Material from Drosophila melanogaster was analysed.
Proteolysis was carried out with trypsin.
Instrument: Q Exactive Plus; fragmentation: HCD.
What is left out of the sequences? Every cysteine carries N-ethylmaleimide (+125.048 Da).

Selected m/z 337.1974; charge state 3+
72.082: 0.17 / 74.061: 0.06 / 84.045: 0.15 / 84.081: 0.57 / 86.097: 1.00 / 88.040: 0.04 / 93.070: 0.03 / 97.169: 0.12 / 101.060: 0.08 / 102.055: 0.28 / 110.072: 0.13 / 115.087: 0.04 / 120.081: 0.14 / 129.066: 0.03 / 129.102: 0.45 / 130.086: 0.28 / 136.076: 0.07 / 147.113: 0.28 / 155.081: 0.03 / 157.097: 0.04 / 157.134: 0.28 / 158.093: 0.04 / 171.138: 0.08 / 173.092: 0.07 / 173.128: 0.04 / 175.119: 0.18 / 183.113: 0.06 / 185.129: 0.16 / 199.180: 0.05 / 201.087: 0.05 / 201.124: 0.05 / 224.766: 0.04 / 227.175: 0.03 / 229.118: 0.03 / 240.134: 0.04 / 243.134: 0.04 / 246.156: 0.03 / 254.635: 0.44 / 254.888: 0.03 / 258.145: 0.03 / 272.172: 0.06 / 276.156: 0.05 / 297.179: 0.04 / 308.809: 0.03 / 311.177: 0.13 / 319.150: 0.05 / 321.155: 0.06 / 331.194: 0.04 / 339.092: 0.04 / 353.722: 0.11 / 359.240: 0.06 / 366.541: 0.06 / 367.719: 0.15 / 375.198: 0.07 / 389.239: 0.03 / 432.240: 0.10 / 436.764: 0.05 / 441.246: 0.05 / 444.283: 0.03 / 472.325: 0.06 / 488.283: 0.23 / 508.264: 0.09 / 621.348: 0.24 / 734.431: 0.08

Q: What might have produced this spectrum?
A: HRVDLLEK (very high)

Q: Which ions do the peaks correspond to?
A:
72.082: imm(V)
74.061: y1²⁺
84.045: imm(E-H2O)
84.081: imm(K-NH3)
86.097: imm(L/I)
88.040: imm(D)
102.055: imm(E)
110.072: imm(H)
129.102: y1-H2O
130.086: y1-NH3
147.113: y1
199.180: internal LL-CO
201.124: internal DL-CO
227.175: internal LL
229.118: internal DL
243.134: internal LE
254.635: b4²⁺
258.145: y2-H2O
276.156: y2
311.177: b5²⁺
331.194: precursor-H2O³⁺
367.719: b6²⁺
389.239: y3
432.240: b7²⁺
436.764: y7²⁺
508.264: b4
621.348: b5
734.431: b6

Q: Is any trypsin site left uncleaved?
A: Yes: after R2 (1 in all).

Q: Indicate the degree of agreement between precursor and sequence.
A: The expected m/z is 337.1978, making the error -1.2 ppm.

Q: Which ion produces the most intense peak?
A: The ion observed at m/z 86.097 is imm(L/I). It represents the immonium ion of leucine or isoleucine.

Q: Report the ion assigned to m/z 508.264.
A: The m/z 508.264 peak is b4, meaning the first 4 residues (HRVD), charge 1+.